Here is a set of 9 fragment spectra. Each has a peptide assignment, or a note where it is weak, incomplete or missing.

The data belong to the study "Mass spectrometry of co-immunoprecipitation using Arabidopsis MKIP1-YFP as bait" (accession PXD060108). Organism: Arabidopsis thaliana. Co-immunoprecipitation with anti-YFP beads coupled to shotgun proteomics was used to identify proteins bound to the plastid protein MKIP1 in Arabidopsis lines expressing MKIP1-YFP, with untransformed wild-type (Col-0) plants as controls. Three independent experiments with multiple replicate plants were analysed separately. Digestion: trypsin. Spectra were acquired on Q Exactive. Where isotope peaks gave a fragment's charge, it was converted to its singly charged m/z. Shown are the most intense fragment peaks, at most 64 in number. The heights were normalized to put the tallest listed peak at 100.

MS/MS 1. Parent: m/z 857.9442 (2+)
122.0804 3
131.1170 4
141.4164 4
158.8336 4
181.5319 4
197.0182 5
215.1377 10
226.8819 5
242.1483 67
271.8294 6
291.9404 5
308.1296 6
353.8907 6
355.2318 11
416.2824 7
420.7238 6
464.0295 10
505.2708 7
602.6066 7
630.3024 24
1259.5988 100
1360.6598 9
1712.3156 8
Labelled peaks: y12+ (1259.5988), y12++ (630.3024), y13+ +T (1360.6598), b2+ +LQ (242.1483), b3+ +I (355.2318), int. IT (215.1377)
Peptide: LQITPEQGLTTADAEK [0.60]

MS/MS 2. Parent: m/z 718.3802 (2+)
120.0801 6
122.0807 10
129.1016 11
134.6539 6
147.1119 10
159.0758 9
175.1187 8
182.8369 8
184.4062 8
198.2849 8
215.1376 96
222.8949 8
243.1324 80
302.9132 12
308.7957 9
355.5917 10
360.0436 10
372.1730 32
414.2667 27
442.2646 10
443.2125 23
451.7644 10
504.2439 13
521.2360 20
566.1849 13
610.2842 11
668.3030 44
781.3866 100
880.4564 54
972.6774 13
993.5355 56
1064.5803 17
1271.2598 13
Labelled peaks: y1+ +K (147.1119), y4+ +NEM (521.2360), y5+ +F (668.3030), y6+ +L (781.3866), y7+ +V (880.4564), y8+ +L (993.5355), y9+ +A (1064.5803), b2+ +LE (243.1324), b3+ +E (372.1730), b4+ +A (443.2125), y1-H2O+ (129.1016), a2+ (215.1376), int. LFNE (504.2439), immonium F (120.0801)
Peptide: LEEALVLFNEMK [0.99]
Modifications: none; Theoretical neutral mass: 1434.7429 Da; Cleavages seen: 8 of 11

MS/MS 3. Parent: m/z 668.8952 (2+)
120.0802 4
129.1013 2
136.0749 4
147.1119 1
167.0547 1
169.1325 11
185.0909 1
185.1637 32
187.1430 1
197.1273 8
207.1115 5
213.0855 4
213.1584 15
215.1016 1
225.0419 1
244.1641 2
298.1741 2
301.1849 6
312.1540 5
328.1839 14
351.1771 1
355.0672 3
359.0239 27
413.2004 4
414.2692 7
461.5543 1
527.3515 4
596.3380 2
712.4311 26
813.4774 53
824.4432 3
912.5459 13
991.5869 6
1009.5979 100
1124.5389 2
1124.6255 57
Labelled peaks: y1+ +K (147.1119), y2+ +P (244.1641), y3+ +G (301.1849), y4+ +L (414.2692), y5+ +I (527.3515), y7+ +GQ (712.4311), y8+ +T (813.4774), y9+ +V (912.5459), y10+ +P (1009.5979), y11+ +D (1124.6255), b2+ +IV (213.1584), b3+ +D (328.1839), y1-H2O+ (129.1013), y10-H2O+ (991.5869), a2+ (185.1637), int. PV-CO (169.1325), int. DP-CO (185.0909), int. PV (197.1273), int. DP (213.0855), int. VD (215.1016), int. PVT (298.1741), int. VDP (312.1540), int. DPVT (413.2004), int. PVTGQI (596.3380)
Peptide: IVDPVTGQILGPK [0.99]
Modifications: none; Theoretical neutral mass: 1335.7762 Da; Cleavages seen: 10 of 12

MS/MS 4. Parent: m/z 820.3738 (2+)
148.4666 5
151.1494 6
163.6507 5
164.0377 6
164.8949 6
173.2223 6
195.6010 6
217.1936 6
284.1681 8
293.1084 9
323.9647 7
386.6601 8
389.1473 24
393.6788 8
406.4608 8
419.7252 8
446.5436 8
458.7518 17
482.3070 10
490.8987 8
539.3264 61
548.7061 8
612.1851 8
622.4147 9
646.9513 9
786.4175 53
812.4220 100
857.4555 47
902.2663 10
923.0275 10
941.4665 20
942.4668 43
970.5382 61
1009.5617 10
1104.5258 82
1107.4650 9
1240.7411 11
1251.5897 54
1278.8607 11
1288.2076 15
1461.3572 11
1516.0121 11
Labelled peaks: y4+ (482.3070), y5+ +G (539.3264), y8+ +GTD (812.4220), y9+ +E (941.4665), y10+ +Y (1104.5258), y11+ +F (1251.5897), b3+ +MEQ (389.1473)
Peptide: MEQFYEGTDGPPLR [0.90]
Modifications: none; Theoretical neutral mass: 1638.7348 Da; Cleavages seen: 6 of 13

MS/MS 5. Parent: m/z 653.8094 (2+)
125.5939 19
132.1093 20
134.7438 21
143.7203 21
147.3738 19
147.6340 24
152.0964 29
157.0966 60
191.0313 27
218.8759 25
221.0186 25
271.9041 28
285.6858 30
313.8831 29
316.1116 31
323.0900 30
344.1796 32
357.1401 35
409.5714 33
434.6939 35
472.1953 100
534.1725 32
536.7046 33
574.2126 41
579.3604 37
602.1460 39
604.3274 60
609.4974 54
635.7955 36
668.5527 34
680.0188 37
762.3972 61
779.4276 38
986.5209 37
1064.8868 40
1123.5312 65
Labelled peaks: y6+ (604.3274), y8+ +GT (762.3972), b4+ (357.1401), a2+ (157.0966)
Peptide: SPGDTSGTPTTGTK [0.60]

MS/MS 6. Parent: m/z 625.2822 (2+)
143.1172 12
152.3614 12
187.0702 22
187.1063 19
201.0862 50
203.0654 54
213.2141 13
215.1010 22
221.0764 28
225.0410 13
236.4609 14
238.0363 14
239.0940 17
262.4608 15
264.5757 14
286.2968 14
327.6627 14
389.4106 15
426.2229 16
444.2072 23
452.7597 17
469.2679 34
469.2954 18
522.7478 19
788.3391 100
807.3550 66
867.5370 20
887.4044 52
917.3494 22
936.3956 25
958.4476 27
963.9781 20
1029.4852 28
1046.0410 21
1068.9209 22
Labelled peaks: y2+ +DS (221.0764), b7+ (788.3391), b8+ +V (887.4044), b8++ (444.2072), b9+ +A (958.4476), b10+ +A (1029.4852), y2-H2O+ (203.0654)
Peptide: KEESEANVAADS [0.90]
Modifications: none; Theoretical neutral mass: 1248.5470 Da; Cleavages seen: 4 of 11

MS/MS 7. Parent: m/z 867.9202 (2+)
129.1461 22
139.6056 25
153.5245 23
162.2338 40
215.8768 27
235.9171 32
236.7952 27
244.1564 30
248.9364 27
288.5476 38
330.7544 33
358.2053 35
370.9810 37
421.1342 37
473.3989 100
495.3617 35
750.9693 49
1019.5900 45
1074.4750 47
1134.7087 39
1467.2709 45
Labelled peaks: y3+ +PNK (358.2053), b10+ (1074.4750)
Peptide: SLNSFGAYFSTTTPNK [0.60]

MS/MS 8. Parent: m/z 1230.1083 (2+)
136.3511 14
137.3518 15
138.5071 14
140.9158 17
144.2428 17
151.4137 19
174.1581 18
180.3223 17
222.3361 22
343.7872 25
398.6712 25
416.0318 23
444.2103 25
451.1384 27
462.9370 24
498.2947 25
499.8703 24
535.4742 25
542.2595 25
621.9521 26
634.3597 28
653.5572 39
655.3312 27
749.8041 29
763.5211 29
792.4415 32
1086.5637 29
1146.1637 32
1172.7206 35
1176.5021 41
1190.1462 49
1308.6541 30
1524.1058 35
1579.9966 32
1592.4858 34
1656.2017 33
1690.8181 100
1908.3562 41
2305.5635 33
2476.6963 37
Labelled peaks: y11+ (1308.6541), y14+ +PVW (1690.8181), b5+ (542.2595), b6+ +L (655.3312), y4-H2O+ (444.2103)
Peptide: AIENNLNPVWDQTFELIAEDK [0.60]

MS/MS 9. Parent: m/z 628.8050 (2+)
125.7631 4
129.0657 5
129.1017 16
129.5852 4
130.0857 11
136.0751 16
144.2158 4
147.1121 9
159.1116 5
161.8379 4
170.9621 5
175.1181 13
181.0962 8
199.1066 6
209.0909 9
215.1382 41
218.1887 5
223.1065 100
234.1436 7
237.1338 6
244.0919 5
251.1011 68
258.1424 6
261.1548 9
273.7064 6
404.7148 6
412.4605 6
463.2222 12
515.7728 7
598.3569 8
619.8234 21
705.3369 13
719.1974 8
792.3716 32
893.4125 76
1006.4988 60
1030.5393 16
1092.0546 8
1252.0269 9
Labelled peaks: y1+ +K (147.1121), y2+ +N (261.1548), y6+ (705.3369), y7+ +S (792.3716), y8+ +T (893.4125), y9+ +L (1006.4988), b2+ +SY (251.1011), y1-H2O+ (129.1017), y1-NH3+ (130.0857), a2+ (223.1065), int. LT (215.1382), immonium Y (136.0751)
Peptide: SYLTSSDEINK [0.99]
Modifications: none; Theoretical neutral mass: 1255.5932 Da; Cleavages seen: 6 of 10